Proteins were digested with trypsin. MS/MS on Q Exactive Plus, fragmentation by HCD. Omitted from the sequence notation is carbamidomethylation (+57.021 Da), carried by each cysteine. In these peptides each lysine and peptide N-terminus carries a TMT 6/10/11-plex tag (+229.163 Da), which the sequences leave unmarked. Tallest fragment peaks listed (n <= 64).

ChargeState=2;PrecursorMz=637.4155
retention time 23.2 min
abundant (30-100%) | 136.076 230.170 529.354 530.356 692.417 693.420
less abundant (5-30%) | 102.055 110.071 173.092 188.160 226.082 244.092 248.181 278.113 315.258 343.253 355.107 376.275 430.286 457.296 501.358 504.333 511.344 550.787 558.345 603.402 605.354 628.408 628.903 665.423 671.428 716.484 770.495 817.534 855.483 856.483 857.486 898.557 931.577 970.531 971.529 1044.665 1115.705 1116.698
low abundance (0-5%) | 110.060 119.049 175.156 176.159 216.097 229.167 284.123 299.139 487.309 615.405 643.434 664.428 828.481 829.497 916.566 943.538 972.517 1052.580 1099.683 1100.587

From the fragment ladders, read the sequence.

Precursor: m/z 637.4155; charge: 2+; neutral mass: 1272.816 Da.

In the y series, reading runs from the C-terminus and begins at water plus a proton (19.018):
y1 376.275: +357.257 = K(+229.16)
y2 504.333: +128.058 = Q
y3 603.402: +99.069 = V
y4 716.484: +113.082 = L/I
y5 817.534: +101.050 = T
y6 931.577: +114.043 = N
Intact peptide (MH+) less the final y ion: 342.25 = L/I with the terminal +229.16

The b-ion series, read from the N-terminus, with a start of 1.007 (one proton):
b1 343.253: +342.246 = L/I with the terminal +229.16
b2 457.296: +114.043 = N
b3 558.345: +101.049 = T
b4 671.428: +113.083 = L/I
b5 770.495: +99.067 = V
b6 898.557: +128.062 = Q
How far from the last b ion to MH+ minus water? 357.26 = K(+229.16)

This spectrum was matched to LNTLVQK, which has a computed mass of 1272.817 Da. These steps cannot tell L from I.

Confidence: firm, 99%
Interpreted peaks:
whole tag	230.17
a1	315.26
b1	343.25
y1	376.28
b2	457.30
y2-NH3	487.31
y2	504.33
b3	558.35
y3	603.40
p-H2O++	628.41
p-NH3++	628.90
a4	643.43
b4	671.43
y4	716.48
b5	770.50
y5	817.53
b6	898.56
y6	931.58